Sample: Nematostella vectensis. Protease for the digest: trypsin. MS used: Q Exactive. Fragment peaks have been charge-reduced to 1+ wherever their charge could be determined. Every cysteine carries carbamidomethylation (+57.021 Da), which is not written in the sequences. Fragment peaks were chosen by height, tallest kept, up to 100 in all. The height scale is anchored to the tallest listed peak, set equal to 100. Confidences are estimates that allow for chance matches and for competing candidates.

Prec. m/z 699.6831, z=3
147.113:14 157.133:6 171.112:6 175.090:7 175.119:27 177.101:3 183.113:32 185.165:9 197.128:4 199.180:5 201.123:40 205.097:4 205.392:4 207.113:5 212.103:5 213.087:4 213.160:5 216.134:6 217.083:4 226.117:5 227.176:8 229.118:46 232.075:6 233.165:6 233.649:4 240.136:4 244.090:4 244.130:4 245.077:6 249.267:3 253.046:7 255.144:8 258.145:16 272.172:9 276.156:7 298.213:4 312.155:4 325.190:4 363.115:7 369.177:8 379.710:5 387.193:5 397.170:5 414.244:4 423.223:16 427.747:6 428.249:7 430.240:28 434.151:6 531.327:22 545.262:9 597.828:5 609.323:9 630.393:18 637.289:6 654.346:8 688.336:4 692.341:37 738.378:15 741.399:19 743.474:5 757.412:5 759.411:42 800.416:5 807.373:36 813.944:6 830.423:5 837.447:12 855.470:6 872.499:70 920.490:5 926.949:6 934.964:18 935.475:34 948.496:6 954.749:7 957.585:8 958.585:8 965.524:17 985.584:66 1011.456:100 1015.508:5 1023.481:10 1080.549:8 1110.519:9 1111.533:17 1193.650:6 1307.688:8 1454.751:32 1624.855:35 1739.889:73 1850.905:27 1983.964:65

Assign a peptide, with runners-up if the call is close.
LDEN[+0.9840]GLFNIDKVESVFEK (highly likely, 95%)

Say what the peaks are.
147.113 y1, 201.123 a2, 229.118 b2, 258.145 y2-H2O, 276.156 y2, 423.223 y3, 609.323 y5, 654.346 y11^2, 738.378 y6, 837.447 y7, 934.964 y16^2, 948.496 y8-NH3, 965.524 y8, 1080.549 y9, 1193.650 y10, 1307.688 y11, 1454.751 y12, 1624.855 y14, 1739.889 y15, 1850.905 y16-H2O, 1983.964 y17

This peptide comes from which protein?
Hypoxia up-regulated protein 1 (NEMVEDRAFT_v1g172038, A7SM46), residues 543 to 560.

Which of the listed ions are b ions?
b2.